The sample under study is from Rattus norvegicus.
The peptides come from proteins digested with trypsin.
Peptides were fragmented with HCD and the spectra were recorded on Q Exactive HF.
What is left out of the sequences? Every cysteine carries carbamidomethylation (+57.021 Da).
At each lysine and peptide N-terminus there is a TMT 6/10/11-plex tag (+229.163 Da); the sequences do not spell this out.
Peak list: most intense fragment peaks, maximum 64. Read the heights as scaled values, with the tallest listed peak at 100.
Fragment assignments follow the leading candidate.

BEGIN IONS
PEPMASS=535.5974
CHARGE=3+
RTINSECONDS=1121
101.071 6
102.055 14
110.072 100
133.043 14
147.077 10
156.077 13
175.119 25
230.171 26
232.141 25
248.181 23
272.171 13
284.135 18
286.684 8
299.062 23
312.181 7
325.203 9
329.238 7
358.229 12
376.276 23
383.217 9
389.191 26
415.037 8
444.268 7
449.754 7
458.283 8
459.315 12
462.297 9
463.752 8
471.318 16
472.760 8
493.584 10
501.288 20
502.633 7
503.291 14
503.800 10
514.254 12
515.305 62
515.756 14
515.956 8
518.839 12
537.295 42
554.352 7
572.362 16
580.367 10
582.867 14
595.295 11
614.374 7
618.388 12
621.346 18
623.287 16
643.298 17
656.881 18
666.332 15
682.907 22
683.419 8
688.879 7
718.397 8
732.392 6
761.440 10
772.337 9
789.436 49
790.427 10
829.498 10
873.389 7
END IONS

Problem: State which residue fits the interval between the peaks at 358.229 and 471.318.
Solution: Measured gap 113.089 versus residue mass 113.084: a match to leucine or isoleucine (L/I).

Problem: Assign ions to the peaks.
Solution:
imm. Q 101.071
imm. E 102.055
imm. H 110.072
imm. C(cam) 133.043
y_1 175.119
intact tag 230.171
y_2 312.181
b_1 358.229
y_3 383.217
b_2 471.318
y_4 514.254
b_3-H2O 554.352
b_3 572.362
y_5 643.298
b_4 732.392
y_6 772.337
y_7 873.389

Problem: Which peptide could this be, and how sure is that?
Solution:
1. QLTCTEEMAHR (prob. 99%)

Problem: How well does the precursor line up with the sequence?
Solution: Theoretical m/z = 535.5956, thus error = +3.4 ppm.

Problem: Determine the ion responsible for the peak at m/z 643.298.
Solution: m/z 643.298 corresponds to y_5, i.e. the last 5 residues (EMAHR), charge 1+.

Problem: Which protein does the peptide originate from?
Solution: Na(+)/H(+) exchange regulatory cofactor NHE-RF2 (Nherf2, Q920G2), residues 100 to 110.

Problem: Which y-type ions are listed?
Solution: y1, y2, y3, y4, y5, y6 and y7.